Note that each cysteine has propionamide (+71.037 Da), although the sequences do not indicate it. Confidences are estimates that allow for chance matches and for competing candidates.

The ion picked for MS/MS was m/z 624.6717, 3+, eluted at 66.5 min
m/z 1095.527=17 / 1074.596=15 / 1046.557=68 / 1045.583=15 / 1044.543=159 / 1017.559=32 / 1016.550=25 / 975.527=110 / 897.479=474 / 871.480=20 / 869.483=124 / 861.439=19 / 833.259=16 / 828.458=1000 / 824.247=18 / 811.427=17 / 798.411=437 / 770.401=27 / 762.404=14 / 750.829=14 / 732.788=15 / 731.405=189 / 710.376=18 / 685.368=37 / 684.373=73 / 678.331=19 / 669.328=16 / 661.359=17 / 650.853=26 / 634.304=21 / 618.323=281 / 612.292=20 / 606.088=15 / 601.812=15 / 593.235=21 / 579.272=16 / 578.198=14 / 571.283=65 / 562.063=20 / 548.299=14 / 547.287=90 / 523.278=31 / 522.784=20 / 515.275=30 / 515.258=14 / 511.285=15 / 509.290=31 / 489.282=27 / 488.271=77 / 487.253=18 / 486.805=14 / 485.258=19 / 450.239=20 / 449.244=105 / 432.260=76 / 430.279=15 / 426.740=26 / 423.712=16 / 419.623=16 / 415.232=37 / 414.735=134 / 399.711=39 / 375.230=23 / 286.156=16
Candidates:
- ERPTSLNVFPLADGTVR - 99%
Modified residues: none
Molecular formula: C82H134N24O26
Monoisotopic mass: 1870.9901 Da
Precursor mass error: +1.7 ppm
Intensity explained: 81%
Bonds covered: 11 of 16
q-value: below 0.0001
Protein match: C-Jun-amino-terminal kinase-interacting protein 3 (MAPK8IP3, Q9UPT6)
Order taken from the database: E1-R2, P3-S5, T15-R17
Marked peaks: 286.156 [b2+], 375.230 [y3+], 399.711 [b7++], 414.735 [y8++], 415.232 [y4-NH3+], 432.260 [y4+], 449.244 [b8++], 488.271 [y9++], 522.784 [b9++], 547.287 [y5+], 571.283 [b5+], 618.323 [y6+], 684.373 [b6+], 731.405 [y7+], 798.411 [b7+], 811.427 [y8-NH3+], 828.458 [y8+], 869.483 [a8+], 897.479 [b8+], 975.527 [y9+], 1016.550 [a9+], 1017.559 [a9+ M+1], 1044.543 [b9+], 1074.596 [y10+]

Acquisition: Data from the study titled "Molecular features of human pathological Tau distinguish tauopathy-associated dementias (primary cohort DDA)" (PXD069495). The biological material was derived from Homo sapiens. Conditions of this sample: material: cerebral cortex; clinical group: chronic traumatic encephalopathy; extract: sarkosyl-insoluble fraction. The enzyme used for digestion was trypsin. MS/MS acquired on timsTOF Pro.